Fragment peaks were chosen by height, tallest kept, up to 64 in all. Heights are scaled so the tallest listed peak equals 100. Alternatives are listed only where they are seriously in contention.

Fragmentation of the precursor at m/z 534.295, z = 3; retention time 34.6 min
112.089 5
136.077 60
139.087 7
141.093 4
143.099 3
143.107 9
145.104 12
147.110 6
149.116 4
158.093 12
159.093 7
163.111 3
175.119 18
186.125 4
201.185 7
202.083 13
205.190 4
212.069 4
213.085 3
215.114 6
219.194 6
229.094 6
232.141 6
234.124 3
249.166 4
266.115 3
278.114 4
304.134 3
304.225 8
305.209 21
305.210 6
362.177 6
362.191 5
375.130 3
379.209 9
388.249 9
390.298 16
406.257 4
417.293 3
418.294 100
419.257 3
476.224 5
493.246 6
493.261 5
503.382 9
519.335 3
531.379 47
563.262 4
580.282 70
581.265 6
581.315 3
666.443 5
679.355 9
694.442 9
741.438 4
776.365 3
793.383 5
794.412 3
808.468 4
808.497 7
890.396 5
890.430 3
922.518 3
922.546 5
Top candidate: [iTRAQ8plex]-LLYNNVSNFGR
Chance of being right: 99%
Competing matches: none
Modified residues: an iTRAQ 8-plex tag on the N-terminus
Elemental formula: C65[13C]7H113N20[15N]O20
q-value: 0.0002
Source protein: Clathrin heavy chain (CLTC, A0ABI7Z5T9)
Taxon: Felis catus
Interpreted peaks: 136.077 (imm Y), 158.093 (y(1)-NH3), 175.119 (y(1)), 202.083 (internal SN), 215.114 (y(2)-NH3), 229.094 (internal NN), 232.141 (y(2)), 278.114 (internal YN), 305.210 (intact tag), 362.177 (y(3)-NH3), 379.209 (y(3)), 390.298 (a(1)), 418.294 (b(1)), 476.224 (y(4)-NH3), 493.246 (y(4)), 503.382 (a(2)), 531.379 (b(2)), 563.262 (y(5)-NH3), 580.282 (y(5)), 666.443 (a(3)), 679.355 (y(6)), 694.442 (b(3)), 776.365 (y(7)-NH3), 793.383 (y(7)), 808.497 (b(4)), 890.396 (y(8)-NH3), 922.518 (b(5))

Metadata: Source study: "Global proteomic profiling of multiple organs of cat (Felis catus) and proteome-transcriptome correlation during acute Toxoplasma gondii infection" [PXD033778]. Species sampled: Felis catus. Conditions of this sample: time: 7 days post-infection. Proteolytic enzyme: trypsin. These spectra were measured on TripleTOF 5600.